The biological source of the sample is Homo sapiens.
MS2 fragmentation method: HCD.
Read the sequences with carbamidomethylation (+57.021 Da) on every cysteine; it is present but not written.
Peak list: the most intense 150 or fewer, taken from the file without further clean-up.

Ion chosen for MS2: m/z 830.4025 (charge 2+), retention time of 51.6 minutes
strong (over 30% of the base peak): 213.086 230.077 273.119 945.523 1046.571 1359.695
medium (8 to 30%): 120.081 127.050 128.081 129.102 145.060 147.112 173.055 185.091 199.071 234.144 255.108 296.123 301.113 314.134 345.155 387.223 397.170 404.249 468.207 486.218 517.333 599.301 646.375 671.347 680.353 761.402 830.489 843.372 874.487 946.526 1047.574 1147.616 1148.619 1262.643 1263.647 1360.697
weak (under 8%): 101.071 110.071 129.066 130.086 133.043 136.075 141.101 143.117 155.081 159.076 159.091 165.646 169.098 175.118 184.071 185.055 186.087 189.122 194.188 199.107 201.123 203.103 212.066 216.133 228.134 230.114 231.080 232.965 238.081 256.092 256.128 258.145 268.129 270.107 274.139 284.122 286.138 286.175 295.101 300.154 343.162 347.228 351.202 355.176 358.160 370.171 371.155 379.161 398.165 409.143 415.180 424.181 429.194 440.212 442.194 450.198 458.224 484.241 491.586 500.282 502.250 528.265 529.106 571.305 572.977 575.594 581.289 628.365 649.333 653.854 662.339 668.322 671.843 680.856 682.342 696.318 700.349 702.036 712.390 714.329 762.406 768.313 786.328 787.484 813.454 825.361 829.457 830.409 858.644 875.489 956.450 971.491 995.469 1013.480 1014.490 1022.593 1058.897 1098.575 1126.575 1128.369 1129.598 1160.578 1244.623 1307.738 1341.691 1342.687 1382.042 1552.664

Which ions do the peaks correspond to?
y1 +K at 147.112 | y2 +S at 234.144 | y3 +L at 347.228 | y4 +G at 404.249 | y5 +L at 517.333 | y6 +E at 646.375 | y7 +D at 761.402 | y8 +L at 874.487 | y9 +A at 945.523 | y10 +T at 1046.571 | y11 +T at 1147.616 | y12 +D at 1262.643 | y13 +P at 1359.695 | y13 2+ at 680.353 | b2 +N[Deamidated]G at 173.055 | b3 +G at 230.077 | b4 +A at 301.113 | b5 +P at 398.165 | b9 at 786.328 | y1-H2O at 129.102 | y1-NH3 at 130.086 | y2-H2O at 216.133 | y4-NH3 at 387.223 | y6-H2O at 628.365 | y11-H2O at 1129.598 | y12-H2O at 1244.623 | y13-H2O at 1341.691 | y13-H2O 2+ at 671.347 | b3-H2O at 212.066 | b9-H2O at 768.313 | a2 at 145.060 | a4 at 273.119 | a5 at 370.171 | p 2+ at 830.409 | int(GA-CO) at 101.071 | int(GA) at 129.066 | int(AP-CO) at 141.101 | int(AP) at 169.098 | int(PD-CO) at 185.091 | int(GGA) at 186.087 | int(LS) at 201.123 | int(TT) at 203.103 | int(PD) at 213.086 | int(TTA-H2O) at 256.128 | int(GLS) at 258.145 | int(TTA) at 274.139 | int(APD) at 284.122 | int(TAL) at 286.175 | int(PDT-H2O) at 296.123 | int(ALD) at 300.154 | int(PDT) at 314.134 | int(LDE) at 358.160 | int(PDTT) at 415.180 | int(ALDE) at 429.194 | int(PDTTA) at 486.218 | int(PDTTAL) at 599.301 | b3 13C at 231.080 | y13-H2O 2+ 13C at 671.843 | y13 2+ 13C at 680.856 | y7 13C at 762.406 | y8 13C at 875.489 | y9 13C at 946.526 | y10 13C at 1047.574 | y11 13C at 1148.619 | y12 13C at 1263.647 | y13-H2O 13C at 1342.687 | y13 13C at 1360.697

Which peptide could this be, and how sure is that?
N[Deamidated]GGAPDTTALDELGLSK (very high, 99%)

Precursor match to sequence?
m/z (calc) = 830.4072; error = -5.7 ppm.